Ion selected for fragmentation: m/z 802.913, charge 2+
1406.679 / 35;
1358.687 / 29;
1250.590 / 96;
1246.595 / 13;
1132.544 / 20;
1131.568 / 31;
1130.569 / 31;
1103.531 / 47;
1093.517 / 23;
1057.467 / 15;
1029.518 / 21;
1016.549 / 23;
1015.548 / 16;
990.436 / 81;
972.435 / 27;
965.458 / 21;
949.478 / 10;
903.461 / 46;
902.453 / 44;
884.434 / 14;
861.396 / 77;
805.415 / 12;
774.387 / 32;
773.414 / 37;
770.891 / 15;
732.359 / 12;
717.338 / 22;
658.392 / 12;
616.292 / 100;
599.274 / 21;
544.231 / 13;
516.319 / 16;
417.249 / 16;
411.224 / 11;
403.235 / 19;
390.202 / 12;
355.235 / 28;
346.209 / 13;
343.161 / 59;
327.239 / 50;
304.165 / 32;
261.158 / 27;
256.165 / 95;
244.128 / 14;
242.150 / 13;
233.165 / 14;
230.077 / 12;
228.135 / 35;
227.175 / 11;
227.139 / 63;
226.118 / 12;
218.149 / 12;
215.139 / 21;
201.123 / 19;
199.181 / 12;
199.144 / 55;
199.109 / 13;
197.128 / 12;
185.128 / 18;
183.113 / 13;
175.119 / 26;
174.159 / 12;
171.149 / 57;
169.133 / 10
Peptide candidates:
1. VVGVFLESGTPEENK | 99%
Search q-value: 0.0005 | Neutral mass: 1603.811 Da
Interpreted peaks: 171.149 is a2 | 199.109 is int(TP) | 199.144 is b2 | 244.128 is y2-NH3 | 256.165 is b3 | 261.158 is y2 | 304.165 is int(GVF) | 327.239 is a4 | 343.161 is int(SGTP) | 355.235 is b4 | 390.202 is y3 | 403.235 is int(VGVF) | 417.249 is int(GVFL) | 599.274 is y5-NH3 | 616.292 is y5 | 717.338 is y6 | 861.396 is y8 | 972.435 is y9-H2O | 990.436 is y9 | 1103.531 is y10 | 1250.590 is y11 | 1406.679 is y13

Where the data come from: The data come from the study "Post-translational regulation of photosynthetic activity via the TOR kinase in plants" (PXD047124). Organism(s): Nicotiana benthamiana. Recorded for this sample: material: leaf; treatment: biotin labelling; time: 30 min; extract: streptavidin enrichment of biotinylated proteins. Cleavage enzyme: trypsin. Tandem mass spectra were obtained on Q Exactive by means of HCD fragmentation.